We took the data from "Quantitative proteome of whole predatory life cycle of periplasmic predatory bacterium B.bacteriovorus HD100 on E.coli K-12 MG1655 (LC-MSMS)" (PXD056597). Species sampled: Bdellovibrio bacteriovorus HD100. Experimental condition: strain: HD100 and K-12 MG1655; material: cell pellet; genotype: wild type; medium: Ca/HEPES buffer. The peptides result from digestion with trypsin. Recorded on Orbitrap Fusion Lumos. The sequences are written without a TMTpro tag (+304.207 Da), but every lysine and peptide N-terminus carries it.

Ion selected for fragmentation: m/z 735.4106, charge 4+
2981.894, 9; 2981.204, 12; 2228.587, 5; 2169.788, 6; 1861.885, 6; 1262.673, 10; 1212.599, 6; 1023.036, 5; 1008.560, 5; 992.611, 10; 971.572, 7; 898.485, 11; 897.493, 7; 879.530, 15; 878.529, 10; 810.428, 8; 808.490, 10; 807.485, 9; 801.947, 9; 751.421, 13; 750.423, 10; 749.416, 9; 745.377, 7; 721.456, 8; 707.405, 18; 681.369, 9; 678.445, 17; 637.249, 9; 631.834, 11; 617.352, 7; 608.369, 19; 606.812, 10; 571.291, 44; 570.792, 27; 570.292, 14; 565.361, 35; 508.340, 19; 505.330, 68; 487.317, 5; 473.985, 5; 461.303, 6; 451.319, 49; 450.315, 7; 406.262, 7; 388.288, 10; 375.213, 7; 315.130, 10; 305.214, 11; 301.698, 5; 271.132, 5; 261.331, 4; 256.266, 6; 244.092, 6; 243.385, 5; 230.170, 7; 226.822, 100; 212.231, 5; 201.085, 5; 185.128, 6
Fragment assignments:
y1	451.319
y2	508.340
y8	1262.673
y8(2+)	631.834
y9(2+)	681.369
y11(2+)	801.947
b2	461.303
b3	608.369
b4	721.456
b6	879.530
b7	1008.560
whole tag	305.214
Possible peptides:
- GVFIGTESQIIQVPDHEYLGK (confident, 99%)
Modifications: only the fixed ones
Molecular formula: C122[13C]14H214N28[15N]4O39
Precursor error: +1.2 ppm
Share of listed intensity explained: 22%
Cleavages seen: 10 of 20
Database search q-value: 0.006
Protein's organism: Bdellovibrio bacteriovorus
Probably mixed in: TVPM[Oxidation]FNEALAELNK, charge 3, m/z 734.41; its peaks: b2 505.330, y2 565.361, y3 678.445, b4 749.416, y4 807.485, y5 878.529